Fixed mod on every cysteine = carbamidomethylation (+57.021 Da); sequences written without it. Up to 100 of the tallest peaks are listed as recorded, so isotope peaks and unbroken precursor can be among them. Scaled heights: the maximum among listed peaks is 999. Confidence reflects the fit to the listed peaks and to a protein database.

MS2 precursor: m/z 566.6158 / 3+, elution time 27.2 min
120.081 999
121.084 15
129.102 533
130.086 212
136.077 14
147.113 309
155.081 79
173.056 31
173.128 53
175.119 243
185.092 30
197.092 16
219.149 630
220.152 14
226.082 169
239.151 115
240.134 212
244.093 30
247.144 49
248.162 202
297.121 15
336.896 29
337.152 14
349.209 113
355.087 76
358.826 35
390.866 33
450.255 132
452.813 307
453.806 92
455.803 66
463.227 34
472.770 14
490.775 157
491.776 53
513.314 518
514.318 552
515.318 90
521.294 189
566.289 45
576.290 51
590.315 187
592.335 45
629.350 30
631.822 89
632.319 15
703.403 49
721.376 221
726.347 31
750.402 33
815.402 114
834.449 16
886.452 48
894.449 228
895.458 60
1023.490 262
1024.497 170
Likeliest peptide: VFGDQKEGSSAAATTTK (high, 99%)
Precursor mass error: -0.7 ppm; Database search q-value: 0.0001; Measured neutral mass: 1696.826 Da
Identified fragments: 147.113 (y1); 248.162 (y2); 349.209 (y3); 450.255 (y4); 521.294 (y5); 592.335 (y6); 750.402 (y8); 894.449 (y10); 1023.490 (y11); 576.290 (y12++); 726.347 (y15++); 247.144 (b2); 129.102 (y1-H2O); 130.086 (y1-NH3); 631.822 (y13-NH3++); 219.149 (a2); 173.056 (GD internal); 244.093 (DQ internal); 120.081 (imm F); 121.084 (imm F isotope); 220.152 (a2 isotope); 632.319 (y13-NH3++ isotope); 895.458 (y10 isotope); 1024.497 (y11 isotope)

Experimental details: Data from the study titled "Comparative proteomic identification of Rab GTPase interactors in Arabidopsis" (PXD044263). Taxonomy: Arabidopsis thaliana. Proteins were digested with trypsin. Note that the instrument was Q Exactive.